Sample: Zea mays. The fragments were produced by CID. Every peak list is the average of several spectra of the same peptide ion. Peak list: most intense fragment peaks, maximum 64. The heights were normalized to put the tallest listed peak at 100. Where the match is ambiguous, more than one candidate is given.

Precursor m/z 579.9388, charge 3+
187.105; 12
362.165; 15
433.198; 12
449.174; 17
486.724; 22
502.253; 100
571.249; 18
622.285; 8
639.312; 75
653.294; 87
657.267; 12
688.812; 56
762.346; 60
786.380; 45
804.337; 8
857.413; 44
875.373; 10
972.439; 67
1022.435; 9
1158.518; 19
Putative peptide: DVFAFWDAFHPTER [high]
Elemental formula: C83H108N20O22
Share of listed intensity explained: 94%
Labelled peaks: a2 (187.105), b3 (362.165), b4 (433.198), int FWD (449.174), y8²⁺ (486.724), y4 (502.253), y9-NH3²⁺ (571.249), y5-NH3 (622.285), y5 (639.312), y10²⁺ (653.294), y11²⁺ (688.812), y12²⁺ (762.346), y6 (786.380), y7 (857.413), y8 (972.439), y9 (1158.518)